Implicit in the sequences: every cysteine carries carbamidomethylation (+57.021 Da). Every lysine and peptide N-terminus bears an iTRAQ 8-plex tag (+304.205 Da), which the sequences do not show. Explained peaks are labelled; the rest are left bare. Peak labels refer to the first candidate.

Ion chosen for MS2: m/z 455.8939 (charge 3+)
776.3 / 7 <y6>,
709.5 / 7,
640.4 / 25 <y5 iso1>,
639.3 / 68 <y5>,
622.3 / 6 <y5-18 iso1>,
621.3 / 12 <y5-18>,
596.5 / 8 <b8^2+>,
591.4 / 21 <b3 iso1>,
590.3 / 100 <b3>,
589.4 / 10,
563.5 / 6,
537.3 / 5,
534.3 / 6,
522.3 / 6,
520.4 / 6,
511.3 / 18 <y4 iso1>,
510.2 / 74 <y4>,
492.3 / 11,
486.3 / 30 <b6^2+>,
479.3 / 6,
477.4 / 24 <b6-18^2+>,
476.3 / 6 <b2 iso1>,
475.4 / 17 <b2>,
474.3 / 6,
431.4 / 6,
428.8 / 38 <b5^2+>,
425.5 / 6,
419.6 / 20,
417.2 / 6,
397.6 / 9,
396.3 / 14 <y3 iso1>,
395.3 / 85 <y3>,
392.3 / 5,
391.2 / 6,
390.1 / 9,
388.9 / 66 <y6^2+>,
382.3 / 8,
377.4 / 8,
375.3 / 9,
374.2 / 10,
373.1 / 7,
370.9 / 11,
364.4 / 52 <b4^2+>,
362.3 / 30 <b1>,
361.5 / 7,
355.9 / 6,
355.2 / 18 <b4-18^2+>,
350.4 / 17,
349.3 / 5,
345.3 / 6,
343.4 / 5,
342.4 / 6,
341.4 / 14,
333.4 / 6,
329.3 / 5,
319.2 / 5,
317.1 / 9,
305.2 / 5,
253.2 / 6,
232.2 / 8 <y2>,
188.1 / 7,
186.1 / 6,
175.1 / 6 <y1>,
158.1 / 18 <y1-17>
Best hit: GLDHEDYGR [confident, 99%]
PTMs: only the fixed ones
Precursor mass error: -2.1 ppm
Explained intensity: 71%
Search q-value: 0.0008
Measured neutral mass: 1364.660 Da

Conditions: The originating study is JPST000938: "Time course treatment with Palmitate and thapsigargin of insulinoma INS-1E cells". Sample species: Rattus rattus. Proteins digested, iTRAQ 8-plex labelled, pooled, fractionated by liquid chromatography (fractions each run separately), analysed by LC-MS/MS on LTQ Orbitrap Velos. Sample details: material: INS-1E insulinoma cells; strain: INS-1E. Proteins were digested with trypsin. Acquisition: CID on LTQ Orbitrap Velos. Fragment tolerance: 0.5 m/z.